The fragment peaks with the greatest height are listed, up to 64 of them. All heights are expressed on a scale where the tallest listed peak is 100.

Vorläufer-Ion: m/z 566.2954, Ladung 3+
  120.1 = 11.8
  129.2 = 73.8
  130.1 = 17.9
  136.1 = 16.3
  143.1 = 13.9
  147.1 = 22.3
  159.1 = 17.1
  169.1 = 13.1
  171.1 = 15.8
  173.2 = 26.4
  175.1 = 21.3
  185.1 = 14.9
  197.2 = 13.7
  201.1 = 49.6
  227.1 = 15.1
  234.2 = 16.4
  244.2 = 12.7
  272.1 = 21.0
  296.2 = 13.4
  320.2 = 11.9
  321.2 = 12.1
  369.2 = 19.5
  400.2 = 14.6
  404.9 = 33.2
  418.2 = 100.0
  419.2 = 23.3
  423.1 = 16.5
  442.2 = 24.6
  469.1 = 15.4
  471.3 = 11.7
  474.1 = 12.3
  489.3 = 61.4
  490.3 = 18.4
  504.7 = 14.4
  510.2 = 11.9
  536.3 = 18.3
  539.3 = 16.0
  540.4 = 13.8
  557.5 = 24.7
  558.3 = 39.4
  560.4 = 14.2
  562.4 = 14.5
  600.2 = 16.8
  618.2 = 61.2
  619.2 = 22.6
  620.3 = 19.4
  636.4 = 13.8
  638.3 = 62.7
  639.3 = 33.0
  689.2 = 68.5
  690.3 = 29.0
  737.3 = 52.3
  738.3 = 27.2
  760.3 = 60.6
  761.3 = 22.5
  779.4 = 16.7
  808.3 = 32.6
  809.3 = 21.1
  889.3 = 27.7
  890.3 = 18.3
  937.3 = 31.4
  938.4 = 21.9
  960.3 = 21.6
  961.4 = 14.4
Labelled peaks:
m/z 147.1: y1
m/z 234.2: y2
m/z 321.2: y3
m/z 418.2: y4
m/z 489.3: y5
m/z 618.2: y6
m/z 689.2: y7
m/z 760.3: y8
m/z 889.3: y9
m/z 960.3: y10
m/z 442.2: b4
m/z 539.3: b5
m/z 638.3: b6
m/z 737.3: b7
m/z 369.2: b7^2
m/z 808.3: b8
m/z 404.9: b8^2
m/z 937.3: b9
m/z 469.1: b9^2
m/z 504.7: b10^2
m/z 129.2: y1-H2O
m/z 400.2: y4-H2O
m/z 600.2: y6-H2O
m/z 296.2: b3-NH3
m/z 560.4: p-H2O^3
m/z 419.2: y4+i
m/z 490.3: y5+i
m/z 619.2: y6+i
m/z 639.3: b6+i
m/z 690.3: y7+i
m/z 738.3: b7+i
m/z 761.3: y8+i
m/z 809.3: b8+i
m/z 890.3: y9+i
m/z 938.4: b9+i
m/z 961.4: y10+i
Best hit: KSPEPVVAEAAEAPSSK
Probability: 99%
Formula: C73H121N19O27 | Theoretical neutral mass: 1695.8679 Da | Error: -2.1 ppm | Bonds covered: 13 of 16 | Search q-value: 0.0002 | Source protein: Cleavage and polyadenylation specificity factor subunit 6 (Cpsf6, Q9VSH4) | Taxon: Drosophila melanogaster

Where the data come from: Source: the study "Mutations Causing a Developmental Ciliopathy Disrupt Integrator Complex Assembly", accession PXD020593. Species listed for the study: Drosophila melanogaster and Homo sapiens. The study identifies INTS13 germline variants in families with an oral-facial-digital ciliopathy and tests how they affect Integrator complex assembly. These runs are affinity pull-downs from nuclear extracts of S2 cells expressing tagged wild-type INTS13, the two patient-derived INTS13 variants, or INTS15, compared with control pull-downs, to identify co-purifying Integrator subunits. Protein cleavage by trypsin. Mass spectrometer: Orbitrap Fusion. Low-resolution MS/MS; allow 0.5 m/z on fragment masses.